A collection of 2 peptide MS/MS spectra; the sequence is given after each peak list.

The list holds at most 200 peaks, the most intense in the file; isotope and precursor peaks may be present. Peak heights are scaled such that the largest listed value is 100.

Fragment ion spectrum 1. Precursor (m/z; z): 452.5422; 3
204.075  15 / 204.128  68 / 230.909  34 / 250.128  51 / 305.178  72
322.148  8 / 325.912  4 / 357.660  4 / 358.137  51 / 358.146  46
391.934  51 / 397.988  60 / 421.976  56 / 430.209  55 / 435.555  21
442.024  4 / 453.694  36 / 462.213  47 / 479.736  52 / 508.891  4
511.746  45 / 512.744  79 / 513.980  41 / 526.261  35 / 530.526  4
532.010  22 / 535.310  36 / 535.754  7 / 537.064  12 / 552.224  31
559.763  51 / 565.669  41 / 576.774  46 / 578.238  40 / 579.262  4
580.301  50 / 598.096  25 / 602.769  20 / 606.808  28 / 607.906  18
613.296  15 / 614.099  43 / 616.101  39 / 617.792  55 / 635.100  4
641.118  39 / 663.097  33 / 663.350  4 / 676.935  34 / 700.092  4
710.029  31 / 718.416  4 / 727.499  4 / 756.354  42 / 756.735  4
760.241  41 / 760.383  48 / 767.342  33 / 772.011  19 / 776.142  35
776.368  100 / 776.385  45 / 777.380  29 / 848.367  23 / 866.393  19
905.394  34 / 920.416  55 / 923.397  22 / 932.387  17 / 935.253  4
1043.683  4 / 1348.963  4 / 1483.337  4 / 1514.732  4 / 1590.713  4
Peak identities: 305.18 -> y3 +TGK | 613.30 -> y6 +NGH | 776.37 -> y7 +Y | 923.40 -> y8 +M[+15.9949] | 462.21 -> y8 2+ | 511.75 -> y9 2+ +V | 905.39 -> y8-H2O | 479.74 -> y9-CH4SO 2+
ID: GFEVM[+15.9949]YNGHTGK (prob. 90%)
Mods: oxidation on M5
Theoretical neutral mass: 1354.5976 Da

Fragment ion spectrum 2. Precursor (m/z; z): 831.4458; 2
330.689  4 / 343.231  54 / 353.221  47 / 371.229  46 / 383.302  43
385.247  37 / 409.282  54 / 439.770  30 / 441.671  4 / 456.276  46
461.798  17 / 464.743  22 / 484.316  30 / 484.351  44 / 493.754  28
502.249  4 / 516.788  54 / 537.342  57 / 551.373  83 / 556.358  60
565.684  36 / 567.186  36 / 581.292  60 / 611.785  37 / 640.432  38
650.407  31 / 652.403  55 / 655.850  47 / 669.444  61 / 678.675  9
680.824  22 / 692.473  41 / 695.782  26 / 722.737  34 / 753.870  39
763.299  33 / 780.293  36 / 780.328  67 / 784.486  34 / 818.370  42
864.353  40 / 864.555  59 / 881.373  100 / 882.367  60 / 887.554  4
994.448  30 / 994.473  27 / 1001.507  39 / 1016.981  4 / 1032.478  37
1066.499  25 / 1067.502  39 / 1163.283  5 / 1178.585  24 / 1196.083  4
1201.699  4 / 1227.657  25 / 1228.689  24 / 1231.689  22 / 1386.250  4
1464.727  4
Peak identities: 780.33 -> y6 | 881.37 -> y7 +T | 994.45 -> y8 +L | 1178.59 -> y10 +LA | 371.23 -> b4 | 484.32 -> b5 +L | 763.30 -> y6-NH3 | 864.35 -> y7-NH3 | 353.22 -> b4-H2O | 864.56 -> b9-H2O | 385.25 -> int(ASIL)
ID: VASILLALTQM[+15.9949]DQDK (prob. 90%)
Mods: oxidation on M11
Theoretical neutral mass: 1660.8706 Da

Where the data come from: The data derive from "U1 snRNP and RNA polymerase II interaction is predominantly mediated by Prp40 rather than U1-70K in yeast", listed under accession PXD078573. Organism: Saccharomyces cerevisiae. Sample conditions: material: purified pol II–Prp40 FF4-6 complex; extract: size-exclusion enriched crosslinked peptides. The proteins were cleaved with trypsin. The peptides were measured on timsTOF SCP.